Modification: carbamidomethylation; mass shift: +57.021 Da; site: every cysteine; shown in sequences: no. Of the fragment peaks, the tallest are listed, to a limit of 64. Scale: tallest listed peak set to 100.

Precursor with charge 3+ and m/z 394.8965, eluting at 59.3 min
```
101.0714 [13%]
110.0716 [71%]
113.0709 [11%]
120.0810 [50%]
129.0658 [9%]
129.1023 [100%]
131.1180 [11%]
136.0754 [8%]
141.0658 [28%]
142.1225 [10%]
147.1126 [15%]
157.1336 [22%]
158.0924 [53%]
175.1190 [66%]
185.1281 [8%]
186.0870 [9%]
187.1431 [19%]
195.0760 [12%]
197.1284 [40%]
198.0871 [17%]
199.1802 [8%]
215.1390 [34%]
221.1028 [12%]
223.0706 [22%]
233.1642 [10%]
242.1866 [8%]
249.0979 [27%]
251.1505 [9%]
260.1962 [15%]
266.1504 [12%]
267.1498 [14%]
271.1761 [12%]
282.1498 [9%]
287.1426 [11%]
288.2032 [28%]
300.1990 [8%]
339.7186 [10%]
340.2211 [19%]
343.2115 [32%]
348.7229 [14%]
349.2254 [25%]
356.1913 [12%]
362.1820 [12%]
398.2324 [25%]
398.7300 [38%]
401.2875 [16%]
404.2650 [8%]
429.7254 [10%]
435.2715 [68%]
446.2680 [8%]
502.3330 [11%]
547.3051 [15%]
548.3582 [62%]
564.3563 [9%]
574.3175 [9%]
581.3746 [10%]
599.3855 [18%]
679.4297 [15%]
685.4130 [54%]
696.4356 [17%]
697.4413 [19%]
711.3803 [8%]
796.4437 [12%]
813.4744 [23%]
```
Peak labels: y1 175.1190, y2 288.2032, y3 435.2715, y4 548.3582, y5 685.4130, y5(2+) 343.2115, y6 813.4744, b2 186.0870, y2-NH3 271.1761, y6-NH3 796.4437, y6-NH3(2+) 398.7300, a2 158.0924, internal AL-CO 157.1336, internal AL 185.1281, internal HL 251.1505, immonium Q 101.0714, immonium H 110.0716, immonium F 120.0810
Potential peptides:
#1 NAALQHLFIR | 0.99
Elemental formula: C54H87N17O13
Calculated monoisotopic mass: 1181.6669 Da
Mass error: +0.6 ppm
Matched intensity: 45%
Bonds covered: 7 of 9
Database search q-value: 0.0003
From protein: PR domain zinc finger protein 10 (PRDM10, Q9NQV6)
Position in protein: 515-524
Probable second peptide in the scan: ELIKPPTILR (3+), giving y3 401.2875, y4 502.3330, y5 599.3855, y6 696.4356

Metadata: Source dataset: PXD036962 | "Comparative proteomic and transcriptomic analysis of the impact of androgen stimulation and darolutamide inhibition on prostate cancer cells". The material is from Homo sapiens. Experimental condition: strain: VCaP; material: prostate cancer cell line. Digestion enzyme: trypsin. Which instrument and fragmentation? Q Exactive Plus and HCD.